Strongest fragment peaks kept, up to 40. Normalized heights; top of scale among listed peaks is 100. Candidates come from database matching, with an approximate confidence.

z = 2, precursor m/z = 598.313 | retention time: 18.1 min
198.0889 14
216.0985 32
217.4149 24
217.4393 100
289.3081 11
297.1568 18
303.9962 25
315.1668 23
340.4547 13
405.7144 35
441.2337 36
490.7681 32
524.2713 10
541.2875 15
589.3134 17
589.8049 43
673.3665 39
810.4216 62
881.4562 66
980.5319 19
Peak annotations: 198.0889 = b2-H2O+, 216.0985 = b2+, 297.1568 = b3-H2O+, 315.1668 = b3+, 405.7144 = y6++, 441.2337 = y7++, 490.7681 = y8++, 541.2875 = y9++, 589.3134 = parent-H2O++, 589.8049 = parent-NH3++, 673.3665 = y5+, 810.4216 = y6+, 881.4562 = y7+, 980.5319 = y8+
Rank 1: NTVAHQELQR, confident, 99%
PTMs: none | Formula: C49H82N18O17 | Calculated mass: 1194.6105 Da | Explained intensity: 71% | Protein: V-set domain-containing T-cell activation inhibitor 1-like (LOC797620, A0A8M1PZ69)

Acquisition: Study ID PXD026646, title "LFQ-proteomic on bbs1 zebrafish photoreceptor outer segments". Material from Danio rerio was analysed. Sample conditions: material: photoreceptor outer segments (retina); genotype: bbs1 knockout; time: adult, 5 months; extract: sucrose gradient enriched outer segments. Protease: trypsin. Spectra from Q Exactive HF, fragmentation method HCD.